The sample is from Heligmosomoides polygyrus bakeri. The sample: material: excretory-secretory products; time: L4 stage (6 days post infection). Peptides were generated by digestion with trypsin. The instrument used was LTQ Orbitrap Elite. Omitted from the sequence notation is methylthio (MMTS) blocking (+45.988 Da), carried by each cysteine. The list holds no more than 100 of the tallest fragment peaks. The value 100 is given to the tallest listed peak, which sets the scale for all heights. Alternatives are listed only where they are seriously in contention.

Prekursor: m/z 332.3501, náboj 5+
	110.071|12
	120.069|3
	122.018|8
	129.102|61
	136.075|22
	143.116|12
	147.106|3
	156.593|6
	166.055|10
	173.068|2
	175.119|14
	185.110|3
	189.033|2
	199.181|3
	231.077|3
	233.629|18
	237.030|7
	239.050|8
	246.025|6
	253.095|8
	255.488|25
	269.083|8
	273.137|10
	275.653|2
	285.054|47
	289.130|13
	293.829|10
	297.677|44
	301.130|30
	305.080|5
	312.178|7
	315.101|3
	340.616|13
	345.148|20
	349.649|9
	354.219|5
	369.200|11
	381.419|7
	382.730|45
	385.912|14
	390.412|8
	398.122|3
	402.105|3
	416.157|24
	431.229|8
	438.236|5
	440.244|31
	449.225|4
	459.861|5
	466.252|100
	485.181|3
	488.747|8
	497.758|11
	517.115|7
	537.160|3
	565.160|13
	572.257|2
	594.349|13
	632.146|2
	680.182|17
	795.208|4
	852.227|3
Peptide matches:
* VYHDCDDGIKPGHR, probability 99%
PTMs: only the fixed ones
Error: +0.3 ppm
Intensity explained: 57%
Cleavages seen: 10 of 13
Protein's organism: Heligmosomoides polygyrus
Observed mass: 1656.714 Da
Order taken from the database: V1-D4
Annotation:
* 110.071 = H immonium
* 136.075 = Y immonium
* 156.593 = y2++
* 175.119 = y1
* 233.629 = y4++
* 253.095 = int. HD
* 255.488 = y7+++
* 273.137 = int. YH-CO
* 293.829 = y8+++
* 297.677 = y5++
* 301.130 = int. YH
* 312.178 = y2
* 354.219 = y6++
* 369.200 = y3
* 382.730 = y7++
* 416.157 = int. YHD
* 440.244 = y8++
* 449.225 = y4-NH3
* 466.252 = y4
* 488.747 = y9-H2O++
* 497.758 = y9++
* 517.115 = int. HDCD
* 572.257 = y10++
* 594.349 = y5